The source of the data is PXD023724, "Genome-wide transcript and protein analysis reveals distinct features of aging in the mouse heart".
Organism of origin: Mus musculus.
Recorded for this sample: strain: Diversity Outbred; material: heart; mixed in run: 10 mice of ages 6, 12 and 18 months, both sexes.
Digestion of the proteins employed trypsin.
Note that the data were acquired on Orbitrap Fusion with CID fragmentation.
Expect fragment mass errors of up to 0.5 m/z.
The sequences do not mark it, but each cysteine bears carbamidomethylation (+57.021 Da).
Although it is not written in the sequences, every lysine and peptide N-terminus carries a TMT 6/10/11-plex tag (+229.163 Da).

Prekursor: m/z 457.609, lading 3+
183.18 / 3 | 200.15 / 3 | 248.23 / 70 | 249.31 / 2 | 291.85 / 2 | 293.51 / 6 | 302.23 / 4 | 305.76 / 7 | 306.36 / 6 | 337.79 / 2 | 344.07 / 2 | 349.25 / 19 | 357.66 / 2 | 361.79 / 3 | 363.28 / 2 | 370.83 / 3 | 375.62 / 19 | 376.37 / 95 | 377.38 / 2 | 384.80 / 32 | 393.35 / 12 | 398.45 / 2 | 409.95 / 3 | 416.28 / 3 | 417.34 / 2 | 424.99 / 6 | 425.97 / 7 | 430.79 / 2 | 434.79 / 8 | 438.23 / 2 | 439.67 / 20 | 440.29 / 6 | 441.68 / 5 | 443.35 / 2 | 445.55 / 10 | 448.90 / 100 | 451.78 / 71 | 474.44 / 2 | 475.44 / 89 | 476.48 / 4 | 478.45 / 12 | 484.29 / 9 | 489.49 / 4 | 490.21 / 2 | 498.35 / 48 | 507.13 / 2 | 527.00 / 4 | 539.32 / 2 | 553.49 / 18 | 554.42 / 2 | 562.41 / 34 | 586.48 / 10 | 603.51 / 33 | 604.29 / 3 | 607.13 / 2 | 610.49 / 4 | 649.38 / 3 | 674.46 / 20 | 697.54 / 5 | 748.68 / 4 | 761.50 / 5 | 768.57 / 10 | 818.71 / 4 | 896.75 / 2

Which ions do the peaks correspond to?
b4^2 302.23; b5^2 337.79; y4^2 349.25; y1 376.37; y1+i 377.38; y5^2 384.80; y6^2 448.90; precursor-H2O^3 451.78; b3 475.44; b3+i 476.48; y7^2 484.29; b8^2 498.35; b4 603.51; b5 674.46; y4 697.54; y5 768.57

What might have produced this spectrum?
SSAQAAHIK, probability 99%

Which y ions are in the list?
y1, y4, y5, y6 and y7.

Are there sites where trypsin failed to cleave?
No missed sites.

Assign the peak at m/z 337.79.
The ion b5^2 gives the peak at m/z 337.79; it corresponds to the first 5 residues (SSAQA), charge 2+.